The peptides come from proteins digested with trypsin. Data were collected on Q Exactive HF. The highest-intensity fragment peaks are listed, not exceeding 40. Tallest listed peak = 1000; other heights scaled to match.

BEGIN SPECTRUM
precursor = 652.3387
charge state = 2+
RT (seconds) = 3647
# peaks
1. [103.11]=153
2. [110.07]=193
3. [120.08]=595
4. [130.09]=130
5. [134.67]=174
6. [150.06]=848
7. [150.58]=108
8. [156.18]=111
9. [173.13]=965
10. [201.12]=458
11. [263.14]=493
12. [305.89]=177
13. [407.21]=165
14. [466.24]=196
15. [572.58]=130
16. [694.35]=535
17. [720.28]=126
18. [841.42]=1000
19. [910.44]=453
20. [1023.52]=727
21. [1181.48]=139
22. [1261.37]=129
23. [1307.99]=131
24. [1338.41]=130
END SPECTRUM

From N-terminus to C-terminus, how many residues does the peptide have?
Its length is 11 residues.

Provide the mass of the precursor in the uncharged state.
1302.663 Da = 2 × (m/z − 1.00728).

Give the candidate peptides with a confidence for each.
1. ISQHLDFISIM (confidence 99%)

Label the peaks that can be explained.
b7	841.42
a2	173.13
y1	150.06
b9-H2O	1023.52
immonium F	120.08
b6	694.35
y2	263.14
b2	201.12
b4	466.24
immonium H	110.07

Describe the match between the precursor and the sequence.
Theoretical m/z 652.3394; mass error -1.0 ppm.

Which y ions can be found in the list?
y1 and y2.

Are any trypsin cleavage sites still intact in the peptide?
None.